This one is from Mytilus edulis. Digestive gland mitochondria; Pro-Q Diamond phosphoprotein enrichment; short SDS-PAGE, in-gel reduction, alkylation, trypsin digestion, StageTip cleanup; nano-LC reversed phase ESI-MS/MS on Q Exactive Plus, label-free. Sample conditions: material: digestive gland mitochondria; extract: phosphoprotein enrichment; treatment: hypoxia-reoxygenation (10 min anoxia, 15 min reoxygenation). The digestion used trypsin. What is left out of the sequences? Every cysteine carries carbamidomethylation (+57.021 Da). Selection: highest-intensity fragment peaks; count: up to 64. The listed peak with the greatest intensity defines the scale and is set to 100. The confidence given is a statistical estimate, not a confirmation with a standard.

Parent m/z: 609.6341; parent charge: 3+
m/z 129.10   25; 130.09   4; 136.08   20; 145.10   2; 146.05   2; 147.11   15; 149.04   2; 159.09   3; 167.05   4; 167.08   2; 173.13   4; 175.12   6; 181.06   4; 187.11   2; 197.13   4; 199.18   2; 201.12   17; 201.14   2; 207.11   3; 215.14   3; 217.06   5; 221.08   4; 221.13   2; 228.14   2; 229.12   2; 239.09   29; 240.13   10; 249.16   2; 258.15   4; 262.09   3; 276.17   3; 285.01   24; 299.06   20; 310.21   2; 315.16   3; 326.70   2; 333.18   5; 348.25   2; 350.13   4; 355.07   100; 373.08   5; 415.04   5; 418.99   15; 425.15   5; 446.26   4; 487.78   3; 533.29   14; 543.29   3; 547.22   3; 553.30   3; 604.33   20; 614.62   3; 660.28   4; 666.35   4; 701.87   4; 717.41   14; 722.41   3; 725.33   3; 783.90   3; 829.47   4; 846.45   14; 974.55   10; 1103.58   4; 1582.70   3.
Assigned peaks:
129.10	y1-H2O
130.09	y1-NH3
136.08	Imm-Y
147.11	y1
258.15	y2-H2O
262.09	b2
315.16	y3-H2O
333.18	y3
350.13	YAD internal
425.15	b3
446.26	y4
487.78	y9^2+
533.29	y5
543.29	y10-H2O^2+
547.22	b9-NH3^2+
604.33	y6
666.35	y12^2+
701.87	y13^2+
717.41	y7
846.45	y8
974.55	y9
1103.58	y10
Top candidate: M(+15.99)NYADIEKEIASLGEK
Estimated confidence: 99%
Calculated monoisotopic mass: 1825.8768 Da
Precursor error: +2.0 ppm
Protein's organism: Mytilus edulis
Precursor neutral mass: 1825.880 Da
Order not shown by the fragments: M1-N2, D5-I6, G14-E15